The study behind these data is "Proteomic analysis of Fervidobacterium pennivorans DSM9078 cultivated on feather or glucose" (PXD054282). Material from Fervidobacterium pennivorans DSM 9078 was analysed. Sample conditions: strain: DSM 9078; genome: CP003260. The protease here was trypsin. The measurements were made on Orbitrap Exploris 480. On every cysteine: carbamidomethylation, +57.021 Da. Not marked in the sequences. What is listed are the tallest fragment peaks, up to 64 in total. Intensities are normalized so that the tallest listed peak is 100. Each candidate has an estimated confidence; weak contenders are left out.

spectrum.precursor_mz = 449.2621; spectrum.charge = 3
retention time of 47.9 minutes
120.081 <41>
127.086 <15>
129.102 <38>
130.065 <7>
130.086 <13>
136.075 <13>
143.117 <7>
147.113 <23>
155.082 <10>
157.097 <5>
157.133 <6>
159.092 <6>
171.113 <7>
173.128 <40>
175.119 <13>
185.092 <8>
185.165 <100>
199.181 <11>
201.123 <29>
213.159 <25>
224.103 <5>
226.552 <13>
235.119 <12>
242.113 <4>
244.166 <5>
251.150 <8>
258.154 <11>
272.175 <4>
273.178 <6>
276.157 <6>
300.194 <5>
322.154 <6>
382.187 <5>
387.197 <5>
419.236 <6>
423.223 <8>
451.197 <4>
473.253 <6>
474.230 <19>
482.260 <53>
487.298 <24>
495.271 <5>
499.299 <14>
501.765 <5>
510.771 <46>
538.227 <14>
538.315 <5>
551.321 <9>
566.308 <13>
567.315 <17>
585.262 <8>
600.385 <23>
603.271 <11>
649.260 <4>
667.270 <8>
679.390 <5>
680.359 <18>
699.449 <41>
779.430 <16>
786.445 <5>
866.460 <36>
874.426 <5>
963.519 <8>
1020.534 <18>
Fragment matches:
- imm(F), 120.081
- int. GP-CO, 127.086
- y1-H2O+, 129.102
- y1-NH3+, 130.086
- int. LG-CO, 143.117
- y1+, 147.113
- int. GP, 155.082
- int. PS-CO, 157.097
- int. LG, 171.113
- int. PS, 185.092
- a2+, 185.165
- b2+, 213.159
- int. GPS-H2O, 224.103
- int. GPS, 242.113
- y2+, 276.157
- y3+, 423.223
- y8-H2O++, 473.253
- y8++, 482.260
- y9-H2O++, 501.765
- y9++, 510.771
- y4+, 551.321
- y10++, 567.315
- y5+, 680.359
- y6+, 779.430
- y7+, 866.460
- y8+, 963.519
- y9+, 1020.534
Hits:
- VILGPSVEKFEK	firm
PTMs: none
Molecular formula: C63H104N14O18
Precursor error: -0.6 ppm
Bonds covered: 10 of 11
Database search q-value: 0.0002
Protein: PLP-dependent enzyme possibly involved in cell wall biogenesis (Ferpe_0596, H9UB33)
Protein positions: 31-42
Order not shown by the fragments: V1-I2
Probable co-eluting peptide: FPHLAIESEM(ox)R, 3+, precursor 449.22. Ions: y1+ 175.119, y2+ 322.154, b3+ 382.187, y3+ 451.197, b4+ 495.271, y4+ 538.227, b5+ 566.308, y5+ 667.270, b6+ 679.390